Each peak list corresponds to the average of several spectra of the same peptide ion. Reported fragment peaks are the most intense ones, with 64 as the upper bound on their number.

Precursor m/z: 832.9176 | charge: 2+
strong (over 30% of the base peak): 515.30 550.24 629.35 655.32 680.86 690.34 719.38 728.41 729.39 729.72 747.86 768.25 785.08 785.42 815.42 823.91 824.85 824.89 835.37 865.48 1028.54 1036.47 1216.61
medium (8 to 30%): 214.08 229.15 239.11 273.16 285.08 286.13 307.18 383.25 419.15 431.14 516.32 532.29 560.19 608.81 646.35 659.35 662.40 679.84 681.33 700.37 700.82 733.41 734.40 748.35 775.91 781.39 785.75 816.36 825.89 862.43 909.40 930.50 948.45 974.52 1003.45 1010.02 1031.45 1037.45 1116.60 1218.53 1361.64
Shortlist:
1) GIDYTSYHVNPLTGK	confident, 99%
Modifications: none
Chemical formula: C75H113N19O24
Monoisotopic mass: 1663.8206 Da
Intensity explained: 34%
Cleavages seen: 9 of 14
Ions assigned: 728.41 -> y7, 865.48 -> y8, 690.34 -> y12++, 629.35 -> y6, 747.86 -> y13++, 823.91 -> precursor-H2O++, 1036.47 -> b9, 1028.54 -> y9, 1216.61 -> y11, 515.30 -> y5, 550.24 -> b5, 608.81 -> y11++, 748.35 -> y13++ isotope, 286.13 -> b3, 1361.64 -> y12-H2O, 681.33 -> y12-H2O++

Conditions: Source organism: Zea mays. The fragments were produced by CID.